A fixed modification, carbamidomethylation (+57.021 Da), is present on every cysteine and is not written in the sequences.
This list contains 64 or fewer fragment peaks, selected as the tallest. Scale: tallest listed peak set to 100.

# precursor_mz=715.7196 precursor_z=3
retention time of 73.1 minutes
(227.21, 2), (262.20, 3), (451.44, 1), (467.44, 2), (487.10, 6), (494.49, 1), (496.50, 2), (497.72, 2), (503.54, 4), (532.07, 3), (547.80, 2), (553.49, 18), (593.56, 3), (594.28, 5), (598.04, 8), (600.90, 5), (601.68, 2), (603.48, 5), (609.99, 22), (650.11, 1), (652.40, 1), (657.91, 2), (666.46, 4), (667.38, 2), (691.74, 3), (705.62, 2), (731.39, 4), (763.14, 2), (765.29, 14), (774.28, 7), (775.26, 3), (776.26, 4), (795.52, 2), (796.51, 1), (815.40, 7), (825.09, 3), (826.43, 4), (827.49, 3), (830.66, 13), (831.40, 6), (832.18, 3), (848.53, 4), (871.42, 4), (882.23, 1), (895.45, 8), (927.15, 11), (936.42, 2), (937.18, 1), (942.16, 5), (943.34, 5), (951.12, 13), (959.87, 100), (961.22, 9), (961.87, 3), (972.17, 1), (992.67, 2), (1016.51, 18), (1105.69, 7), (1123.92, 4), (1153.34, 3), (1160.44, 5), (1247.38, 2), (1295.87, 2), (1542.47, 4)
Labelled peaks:
- y2 +SR, 262.20
- y9^2+, 553.49
- y10^2+ +I, 609.99
- y11^2+ +L, 666.46
- y13^2+ +DT, 774.28
- y14^2+ +I, 830.66
- y16^2+ +EE, 959.87
- y17^2+ +L, 1016.51
- b2 +IL, 227.21
- b5 +EEI, 598.04
- b8 +DTL, 927.15
- y4-H2O, 487.10
- y10-H2O^2+, 600.90
- y13-H2O^2+, 765.29
- y16-H2O^2+, 951.12
Suggested sequence: ILEEIDTLILPENFKDSR
Probability correct: 99%
Modifications: none | Calculated monoisotopic mass: 2144.1365 Da | Share of listed intensity explained: 60% | Cleavages seen: 8 of 17 | Protein's organism: Homo sapiens | Measured neutral mass: 2144.137 Da

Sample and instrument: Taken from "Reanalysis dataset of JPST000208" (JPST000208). Taxonomy: Homo sapiens. Proteolysis: trypsin. The instrument used was LTQ Orbitrap Velos. Fragment m/z values are accurate only to about 0.5.